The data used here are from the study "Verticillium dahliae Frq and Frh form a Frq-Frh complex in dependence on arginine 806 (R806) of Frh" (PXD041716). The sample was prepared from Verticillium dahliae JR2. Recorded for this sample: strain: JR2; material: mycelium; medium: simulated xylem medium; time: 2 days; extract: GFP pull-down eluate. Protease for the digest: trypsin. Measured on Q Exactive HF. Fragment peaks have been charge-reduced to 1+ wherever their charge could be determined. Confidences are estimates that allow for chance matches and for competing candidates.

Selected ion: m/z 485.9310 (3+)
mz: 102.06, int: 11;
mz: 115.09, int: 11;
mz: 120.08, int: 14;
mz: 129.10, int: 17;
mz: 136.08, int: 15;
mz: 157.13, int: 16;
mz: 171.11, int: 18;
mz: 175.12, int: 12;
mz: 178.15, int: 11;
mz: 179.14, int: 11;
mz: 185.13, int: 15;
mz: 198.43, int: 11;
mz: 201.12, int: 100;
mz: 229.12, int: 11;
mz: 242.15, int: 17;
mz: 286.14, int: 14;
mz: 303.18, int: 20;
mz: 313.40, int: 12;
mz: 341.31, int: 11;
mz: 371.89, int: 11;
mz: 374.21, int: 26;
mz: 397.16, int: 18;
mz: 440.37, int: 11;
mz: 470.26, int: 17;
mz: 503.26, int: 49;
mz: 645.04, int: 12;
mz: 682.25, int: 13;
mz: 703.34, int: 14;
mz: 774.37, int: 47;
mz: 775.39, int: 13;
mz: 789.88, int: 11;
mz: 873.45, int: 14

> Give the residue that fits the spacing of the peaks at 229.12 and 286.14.
The observed gap, 57.02, agrees with the residue mass of glycine (G), 57.02.

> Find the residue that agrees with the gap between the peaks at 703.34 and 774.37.
The distance between the peaks is 71.03, which fits the residue mass of alanine (A), 71.04.

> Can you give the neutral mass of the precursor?
M = (m/z − 1.00728) × 3 = 1454.771 Da.

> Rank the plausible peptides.
DLGLAIVAAEEAGAR
Chance of being right: 99%

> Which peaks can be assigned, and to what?
201.12: a2
503.26: y5
774.37: y8
374.21: y4
303.18: y3
171.11: int(LG)
242.15: int(GLA)
470.26: b5
157.13: int(LA-CO)
185.13: int(LA)
703.34: y7
286.14: b3
873.45: y9
175.12: y1
102.06: imm. E
229.12: b2

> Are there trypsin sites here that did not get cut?
None were missed.

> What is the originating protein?
3-hydroxyisobutyrate dehydrogenase (BJF96_g8398, A0A2J8FI88), residues 285 to 299.

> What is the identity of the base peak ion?
The signal at m/z 201.12 corresponds to a2, namely the first 2 residues (DL), charge 1+, minus CO.

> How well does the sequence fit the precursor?
Expected m/z 485.9316; deviation -1.2 ppm.